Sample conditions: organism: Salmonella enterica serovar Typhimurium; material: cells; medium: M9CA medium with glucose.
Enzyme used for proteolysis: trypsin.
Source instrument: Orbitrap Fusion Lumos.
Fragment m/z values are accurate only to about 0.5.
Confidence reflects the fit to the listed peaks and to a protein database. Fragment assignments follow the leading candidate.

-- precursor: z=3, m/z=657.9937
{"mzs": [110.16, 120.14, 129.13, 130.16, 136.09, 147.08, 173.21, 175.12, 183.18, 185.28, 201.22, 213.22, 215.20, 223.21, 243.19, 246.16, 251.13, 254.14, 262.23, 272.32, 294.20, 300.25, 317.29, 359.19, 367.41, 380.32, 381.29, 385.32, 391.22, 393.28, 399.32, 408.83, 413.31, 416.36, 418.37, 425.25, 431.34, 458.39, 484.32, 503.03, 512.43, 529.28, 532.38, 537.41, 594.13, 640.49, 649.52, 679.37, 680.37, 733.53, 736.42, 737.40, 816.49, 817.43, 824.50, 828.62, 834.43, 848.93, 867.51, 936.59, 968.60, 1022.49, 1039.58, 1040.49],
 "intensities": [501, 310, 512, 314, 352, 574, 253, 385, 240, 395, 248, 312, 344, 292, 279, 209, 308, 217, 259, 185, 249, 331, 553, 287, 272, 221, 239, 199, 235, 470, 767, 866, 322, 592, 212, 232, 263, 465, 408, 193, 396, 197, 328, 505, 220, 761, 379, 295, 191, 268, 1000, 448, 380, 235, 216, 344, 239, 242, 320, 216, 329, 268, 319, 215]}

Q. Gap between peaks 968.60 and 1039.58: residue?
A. Delta = 70.98; match: alanine (A) (residue mass 71.04).

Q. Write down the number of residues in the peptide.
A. The peptide has 19 residues.

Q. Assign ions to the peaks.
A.
175.12: y1
431.34: y4
532.38: y5
679.37: y6
736.42: y7
867.51: y8
968.60: y9
1039.58: y10
251.13: b2
393.28: b4
367.41: b7++
834.43: b8
503.03: b10++
413.31: y4-H2O
1022.49: y10-NH3
816.49: b8-H2O
223.21: a2
294.20: a3
110.16: imm(H)
120.14: imm(F)
737.40: y7 13C
1040.49: y10 13C

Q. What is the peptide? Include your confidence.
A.
1. HIAAPNETVATMGFTAANR, 99%